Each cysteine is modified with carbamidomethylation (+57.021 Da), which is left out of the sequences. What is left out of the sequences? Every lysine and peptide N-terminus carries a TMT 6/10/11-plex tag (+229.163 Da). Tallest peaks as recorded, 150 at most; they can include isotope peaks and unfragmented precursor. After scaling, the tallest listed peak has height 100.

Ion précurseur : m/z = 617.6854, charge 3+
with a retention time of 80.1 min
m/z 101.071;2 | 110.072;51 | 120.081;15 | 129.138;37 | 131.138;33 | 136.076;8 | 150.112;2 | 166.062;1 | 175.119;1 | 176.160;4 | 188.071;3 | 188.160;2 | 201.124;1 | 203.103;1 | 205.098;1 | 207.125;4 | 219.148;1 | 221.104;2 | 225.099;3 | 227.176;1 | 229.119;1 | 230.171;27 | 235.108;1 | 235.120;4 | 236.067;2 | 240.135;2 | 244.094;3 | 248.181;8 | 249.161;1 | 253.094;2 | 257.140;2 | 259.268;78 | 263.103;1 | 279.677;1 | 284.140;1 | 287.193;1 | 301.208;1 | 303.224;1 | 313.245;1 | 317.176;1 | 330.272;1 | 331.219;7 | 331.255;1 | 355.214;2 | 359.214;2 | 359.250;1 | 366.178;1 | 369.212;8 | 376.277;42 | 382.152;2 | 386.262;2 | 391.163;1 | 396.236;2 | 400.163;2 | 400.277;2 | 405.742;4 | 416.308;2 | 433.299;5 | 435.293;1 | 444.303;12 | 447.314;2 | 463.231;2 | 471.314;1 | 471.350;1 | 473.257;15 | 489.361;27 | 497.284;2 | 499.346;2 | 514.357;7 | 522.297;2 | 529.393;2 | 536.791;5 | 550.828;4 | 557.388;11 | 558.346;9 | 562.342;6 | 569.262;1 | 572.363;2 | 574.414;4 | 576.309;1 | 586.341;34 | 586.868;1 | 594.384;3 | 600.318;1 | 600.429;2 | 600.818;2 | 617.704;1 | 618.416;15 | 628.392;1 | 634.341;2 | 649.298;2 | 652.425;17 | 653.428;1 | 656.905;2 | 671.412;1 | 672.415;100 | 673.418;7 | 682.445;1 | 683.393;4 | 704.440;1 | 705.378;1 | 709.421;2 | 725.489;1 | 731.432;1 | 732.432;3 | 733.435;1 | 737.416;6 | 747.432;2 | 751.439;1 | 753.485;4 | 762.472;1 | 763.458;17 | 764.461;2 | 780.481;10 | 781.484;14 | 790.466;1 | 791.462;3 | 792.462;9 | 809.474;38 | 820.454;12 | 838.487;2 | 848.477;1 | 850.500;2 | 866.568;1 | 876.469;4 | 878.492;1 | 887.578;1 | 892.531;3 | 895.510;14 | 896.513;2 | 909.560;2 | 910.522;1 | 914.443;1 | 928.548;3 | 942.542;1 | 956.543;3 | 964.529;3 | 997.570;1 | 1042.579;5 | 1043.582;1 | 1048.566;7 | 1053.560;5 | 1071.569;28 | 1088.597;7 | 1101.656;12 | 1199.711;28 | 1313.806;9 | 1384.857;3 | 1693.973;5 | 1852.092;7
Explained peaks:
101.071 imm Q
110.072 imm H
120.081 imm F
129.138 reporter
131.138 reporter
136.076 imm Y
201.124 internal-LD-CO
225.099 internal-DH-CO
227.176 internal-LL
229.119 internal-LD
230.171 whole tag
235.108 internal-FD-CO
244.094 internal-DQ
253.094 internal-DH
263.103 internal-FD
303.224 a1
331.219 b1
359.250 y1-NH3
366.178 internal-LDH
376.277 y1
391.163 internal-FDQ
396.236 b5-H2O²⁺
400.163 internal-DHF
416.308 a2
444.303 b2
471.350 y2-H2O
489.361 y2
529.393 a3
557.388 b3
600.318 b8²⁺
652.425 y3
653.428 y3 iso1
672.415 b4
673.418 b4 iso1
762.472 y4-H2O
763.458 y4-NH3
764.461 y4-NH3 iso1
780.481 y4
781.484 a5
791.462 b5-H2O
809.474 b5
878.492 y5-NH3
895.510 y5
896.513 y5 iso1
928.548 a6
956.543 b6
1042.579 y6
1043.582 a7
1053.560 b7-H2O
1071.569 b7
Candidate sequences:
- TLLDHFDQYIK - 0.99
PTMs: only the fixed ones
Formula: C81[13C]8H137N17[15N]2O23
Calculated monoisotopic mass: 1850.0344 Da
Precursor error: -0.0 ppm
Intensity explained: 57%
Bond coverage: 10 of 10
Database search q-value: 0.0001
Measured neutral mass: 1850.034 Da
Order taken from the database: none

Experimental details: The sample was obtained from Bacillus subtilis PY79. Sample details: strain: PY79; material: mature spores; extract: high pH reversed-phase peptide fraction; fraction: 5. Protein digestion was performed with trypsin. Instrument of acquisition: Orbitrap Fusion.